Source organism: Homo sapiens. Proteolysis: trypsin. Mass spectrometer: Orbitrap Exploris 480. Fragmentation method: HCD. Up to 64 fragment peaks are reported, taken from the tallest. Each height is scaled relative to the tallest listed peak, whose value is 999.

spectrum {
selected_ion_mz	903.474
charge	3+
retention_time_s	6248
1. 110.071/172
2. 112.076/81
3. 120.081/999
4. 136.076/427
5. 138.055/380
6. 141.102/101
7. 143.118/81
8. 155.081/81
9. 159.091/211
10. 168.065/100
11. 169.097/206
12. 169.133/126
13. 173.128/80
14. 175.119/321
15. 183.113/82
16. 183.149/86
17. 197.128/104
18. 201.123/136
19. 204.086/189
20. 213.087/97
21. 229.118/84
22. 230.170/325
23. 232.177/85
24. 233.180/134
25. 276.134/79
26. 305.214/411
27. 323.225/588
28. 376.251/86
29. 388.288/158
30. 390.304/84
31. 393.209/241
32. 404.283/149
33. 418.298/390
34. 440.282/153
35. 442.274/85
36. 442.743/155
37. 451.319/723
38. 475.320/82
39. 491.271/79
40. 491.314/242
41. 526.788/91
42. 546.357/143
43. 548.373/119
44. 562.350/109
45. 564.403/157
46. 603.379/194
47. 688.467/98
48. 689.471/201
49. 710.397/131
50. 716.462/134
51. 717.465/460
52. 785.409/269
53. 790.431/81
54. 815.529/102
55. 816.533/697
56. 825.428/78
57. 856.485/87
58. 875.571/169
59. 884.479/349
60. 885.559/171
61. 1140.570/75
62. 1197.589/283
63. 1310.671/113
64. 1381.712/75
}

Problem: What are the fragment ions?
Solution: 175.119 = y1 +R | 710.397 = y5 | 825.428 = y6 +D | 1140.570 = y9 +SLN[+0.9840] | 1197.589 = y10 +G | 1310.671 = y11 +L | 1381.712 = y12 +A | 442.274 = b1 +[+304.2071]-H | 785.409 = b4 +VED | 393.209 = b4(2+) | 884.479 = b5 +V | 442.743 = b5(2+) | 491.271 = b6(2+) +P | 526.788 = b7(2+) +A | 856.485 = a5 | 110.071 = imm. H | 120.081 = imm. F | 305.214 = whole tag

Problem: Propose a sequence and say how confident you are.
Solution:
- [+304.2071]-HVEDVPAFQALGSLN[+0.9840]DLQFFR: high, 95%

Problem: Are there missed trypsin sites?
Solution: The peptide contains none.